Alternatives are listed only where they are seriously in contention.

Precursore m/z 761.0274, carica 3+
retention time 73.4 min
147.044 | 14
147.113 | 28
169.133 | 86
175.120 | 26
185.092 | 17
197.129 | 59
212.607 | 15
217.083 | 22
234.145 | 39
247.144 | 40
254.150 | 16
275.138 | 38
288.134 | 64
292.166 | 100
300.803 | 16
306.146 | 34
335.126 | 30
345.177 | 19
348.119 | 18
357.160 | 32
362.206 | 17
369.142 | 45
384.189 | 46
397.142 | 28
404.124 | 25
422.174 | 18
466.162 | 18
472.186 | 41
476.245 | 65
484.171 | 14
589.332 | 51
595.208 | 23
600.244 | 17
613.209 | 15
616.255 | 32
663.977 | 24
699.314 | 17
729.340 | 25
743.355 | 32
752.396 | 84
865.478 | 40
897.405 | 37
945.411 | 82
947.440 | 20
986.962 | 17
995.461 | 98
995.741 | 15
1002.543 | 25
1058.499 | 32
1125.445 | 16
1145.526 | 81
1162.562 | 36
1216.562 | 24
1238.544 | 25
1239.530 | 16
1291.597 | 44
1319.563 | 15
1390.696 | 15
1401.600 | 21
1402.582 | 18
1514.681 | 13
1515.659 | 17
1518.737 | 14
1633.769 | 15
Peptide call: YKPVC[Carbamidomethyl]N[Deamidated]QVEC[Carbamidomethyl]HLYLNQSK
Confidence in the match: 75%
Also possible: YKPVC[Carbamidomethyl]NQ[Deamidated]VEC[Carbamidomethyl]HLYLNQSK (confidence 20%)
Fragment annotation (top candidate): 292.17 (b2), 995.46 (y16²⁺), 169.13 (int PV-CO), 752.40 (y6), 476.25 (y4), 197.13 (int PV), 589.33 (y5), 1291.60 (y10), 472.19 (int PVC[Carbamidomethyl]N[Deamidated]), 865.48 (y7), 234.15 (y2), 275.14 (b2-NH3), 897.41 (y14²⁺), 1162.56 (y9), 357.16 (int PVC[Carbamidomethyl]), 147.11 (y1), 1002.54 (y8), 404.12 (int C[Carbamidomethyl]N[Deamidated]Q), 663.98 (y16³⁺), 345.18 (y3-NH3), 362.21 (y3), 699.31 (int PVC[Carbamidomethyl]N[Deamidated]QV), 600.24 (int PVC[Carbamidomethyl]N[Deamidated]Q), 986.96 (y16-NH3²⁺), 1390.70 (y11), 1633.77 (y13), 1518.74 (y12)

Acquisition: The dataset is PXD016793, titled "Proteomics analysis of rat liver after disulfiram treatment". Sample source (organism): Rattus norvegicus. Sample conditions: strain: Sprague-Dawley; material: liver; treatment: none (standard diet alone); dose: 0 mg/kg body weight; medium: standard diet; time: 12 weeks. Proteins were proteolysed with trypsin. Fragmentation was carried out by HCD, with Q Exactive as the instrument.